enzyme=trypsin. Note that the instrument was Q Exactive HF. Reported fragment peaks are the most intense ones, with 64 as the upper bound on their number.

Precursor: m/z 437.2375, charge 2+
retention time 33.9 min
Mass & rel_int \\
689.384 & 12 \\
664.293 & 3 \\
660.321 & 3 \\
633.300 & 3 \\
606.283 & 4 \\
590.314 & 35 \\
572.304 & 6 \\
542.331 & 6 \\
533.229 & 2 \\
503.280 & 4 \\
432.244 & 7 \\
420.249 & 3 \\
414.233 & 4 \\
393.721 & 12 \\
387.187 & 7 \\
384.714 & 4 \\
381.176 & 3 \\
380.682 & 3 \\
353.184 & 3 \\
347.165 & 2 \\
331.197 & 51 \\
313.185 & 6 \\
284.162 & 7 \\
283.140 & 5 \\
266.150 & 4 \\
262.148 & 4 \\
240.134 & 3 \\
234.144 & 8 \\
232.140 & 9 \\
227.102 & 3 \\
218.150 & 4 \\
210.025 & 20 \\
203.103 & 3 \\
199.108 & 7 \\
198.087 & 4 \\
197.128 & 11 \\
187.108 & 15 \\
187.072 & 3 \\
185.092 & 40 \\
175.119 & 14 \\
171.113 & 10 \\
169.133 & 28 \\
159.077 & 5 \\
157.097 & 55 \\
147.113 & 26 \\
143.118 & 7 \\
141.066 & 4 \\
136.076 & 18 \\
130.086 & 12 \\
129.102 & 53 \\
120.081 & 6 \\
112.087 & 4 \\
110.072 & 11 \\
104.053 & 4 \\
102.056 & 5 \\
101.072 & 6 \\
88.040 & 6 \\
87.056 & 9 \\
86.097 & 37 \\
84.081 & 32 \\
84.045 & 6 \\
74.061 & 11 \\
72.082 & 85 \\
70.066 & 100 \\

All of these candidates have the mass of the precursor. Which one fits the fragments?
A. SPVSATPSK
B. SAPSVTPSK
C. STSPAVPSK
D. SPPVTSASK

The peptide is SPVSATPSK (A).

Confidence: very strong, 99%
Peak annotations: 70.066 immonium P; 72.082 immonium V; 74.061 immonium T; 84.081 immonium K-NH3; 129.102 y1-H2O; 130.086 y1-NH3; 141.066 int. SA-H2O; 147.113 y1; 157.097 a2; 159.077 int. SA; 169.133 int. PV-CO; 171.113 int. TP-CO; 185.092 b2; 187.108 int. VS; 197.128 int. PV; 199.108 int. TP; 234.144 y2; 266.150 b3-H2O; 284.162 b3; 313.185 y3-H2O; 331.197 y3; 353.184 b4-H2O; 384.714 y8-H2O²⁺; 393.721 y8²⁺; 414.233 y4-H2O; 432.244 y4; 503.280 y5; 572.304 y6-H2O; 590.314 y6; 689.384 y7